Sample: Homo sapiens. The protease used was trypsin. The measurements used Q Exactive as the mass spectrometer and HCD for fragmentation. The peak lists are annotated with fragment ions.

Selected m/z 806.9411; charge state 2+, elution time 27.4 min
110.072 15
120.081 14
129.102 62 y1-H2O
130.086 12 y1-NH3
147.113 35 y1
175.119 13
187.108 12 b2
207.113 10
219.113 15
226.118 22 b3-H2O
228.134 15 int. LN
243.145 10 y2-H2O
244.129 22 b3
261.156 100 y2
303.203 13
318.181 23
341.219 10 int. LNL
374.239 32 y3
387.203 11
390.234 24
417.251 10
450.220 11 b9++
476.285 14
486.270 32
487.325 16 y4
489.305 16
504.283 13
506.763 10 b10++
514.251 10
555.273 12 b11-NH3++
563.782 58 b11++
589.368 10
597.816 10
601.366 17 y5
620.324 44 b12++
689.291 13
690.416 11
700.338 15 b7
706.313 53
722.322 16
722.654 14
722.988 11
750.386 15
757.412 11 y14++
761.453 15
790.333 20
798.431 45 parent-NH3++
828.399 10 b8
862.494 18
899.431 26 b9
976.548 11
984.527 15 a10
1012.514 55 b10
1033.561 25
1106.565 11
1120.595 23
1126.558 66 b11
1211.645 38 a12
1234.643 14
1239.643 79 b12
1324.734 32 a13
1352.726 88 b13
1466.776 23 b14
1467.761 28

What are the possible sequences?
VSGQGRDQALNLLNK [very high]

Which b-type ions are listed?
b2, b3, b7, b8, b9, b10, b11, b12, b13 and b14.

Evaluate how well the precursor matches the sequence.
Referenced to the computed m/z of 806.9419, the error is -1.0 ppm.

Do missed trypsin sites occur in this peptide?
The peptide has 1, after R6.

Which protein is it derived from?
Protein unc-45 homolog B (UNC45B, Q8IWX7), residues 291 to 305.